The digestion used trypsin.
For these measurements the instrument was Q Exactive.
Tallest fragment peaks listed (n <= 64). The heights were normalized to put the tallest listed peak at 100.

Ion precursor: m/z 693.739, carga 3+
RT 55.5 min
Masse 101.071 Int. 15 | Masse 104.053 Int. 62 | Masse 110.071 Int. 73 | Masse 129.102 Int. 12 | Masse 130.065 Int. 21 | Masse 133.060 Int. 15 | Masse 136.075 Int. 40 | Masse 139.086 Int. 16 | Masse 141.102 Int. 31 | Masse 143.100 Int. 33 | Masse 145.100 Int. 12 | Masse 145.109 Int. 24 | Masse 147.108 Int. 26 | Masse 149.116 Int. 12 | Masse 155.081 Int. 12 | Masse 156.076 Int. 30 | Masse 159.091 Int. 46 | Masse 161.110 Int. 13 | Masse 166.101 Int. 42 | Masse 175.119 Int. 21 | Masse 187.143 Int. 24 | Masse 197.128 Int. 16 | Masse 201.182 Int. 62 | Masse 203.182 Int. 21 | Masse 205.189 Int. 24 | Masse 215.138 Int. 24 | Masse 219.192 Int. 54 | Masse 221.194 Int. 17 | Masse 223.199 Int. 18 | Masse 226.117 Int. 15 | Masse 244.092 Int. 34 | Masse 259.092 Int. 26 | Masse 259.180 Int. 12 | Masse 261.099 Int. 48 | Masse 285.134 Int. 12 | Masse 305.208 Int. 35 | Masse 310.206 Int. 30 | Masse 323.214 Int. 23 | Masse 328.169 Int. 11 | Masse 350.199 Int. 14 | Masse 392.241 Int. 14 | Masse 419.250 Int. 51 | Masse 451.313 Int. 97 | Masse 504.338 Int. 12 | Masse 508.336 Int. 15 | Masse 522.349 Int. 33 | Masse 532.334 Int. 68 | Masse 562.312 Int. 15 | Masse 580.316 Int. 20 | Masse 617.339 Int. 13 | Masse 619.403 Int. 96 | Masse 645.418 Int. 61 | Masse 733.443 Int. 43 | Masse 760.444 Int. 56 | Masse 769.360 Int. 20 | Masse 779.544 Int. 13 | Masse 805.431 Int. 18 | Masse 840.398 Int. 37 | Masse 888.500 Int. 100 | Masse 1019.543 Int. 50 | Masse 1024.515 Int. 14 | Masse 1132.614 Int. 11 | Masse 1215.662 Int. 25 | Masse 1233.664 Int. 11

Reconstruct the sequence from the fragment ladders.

The 3+ precursor ion, m/z 693.739, has neutral mass 2078.195 Da.

y ladder, read from the C-terminal end, beginning with water plus a proton (19.018):
y1 451.313: +432.295 = K(+304.21)
y2 522.349: +71.036 = A
y3 619.403: +97.054 = P
y4 733.443: +114.040 = N
Between the last y ion and the whole peptide (MH+): 1345.76 = a gap, left open

b ions read from the N-terminal end; the starting point is a proton (1.007):
b1 419.250: +418.243 = N with the terminal +304.21
b2 532.334: +113.084 = L/I
b3 645.418: +113.084 = L/I
b4 760.444: +115.026 = maybe D
b5 888.500: +128.056 = Q
b6 1019.543: +131.043 = M
b7 1132.614: +113.071 = L/I
b8 1233.664: +101.050 = T

Between the cleavages of b 1233.664 and y 733.443, by the precursor mass: 113.10 = L/I

Putting the steps together: [+304.2054]-NLL<gap 115.026>QMLTLNPAK[+304.2054]. This is not a full sequence. Leu and Ile weigh the same, so both are written L.

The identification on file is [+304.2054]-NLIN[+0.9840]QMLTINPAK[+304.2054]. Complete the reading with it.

115.026: N[+0.9840], 115.027 by calculation
Total: 2078.202 Da calculated, 2078.195 Da from the precursor.

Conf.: confident
Annotated peaks: 451.313 is y1 | 522.349 is y2 | 619.403 is y3 | 310.206 is y3++ | 733.443 is y4 | 419.250 is b1 | 532.334 is b2 | 645.418 is b3 | 760.444 is b4 | 888.500 is b5 | 1019.543 is b6 | 1132.614 is b7 | 1233.664 is b8 | 1215.662 is b8-H2O | 504.338 is a2 | 187.143 is int LT-CO | 197.128 is int LT-H2O | 215.138 is int LT | 244.092 is int N[+0.9840]Q | 101.071 is immonium Q | 104.053 is immonium M | 305.208 is cleaved tag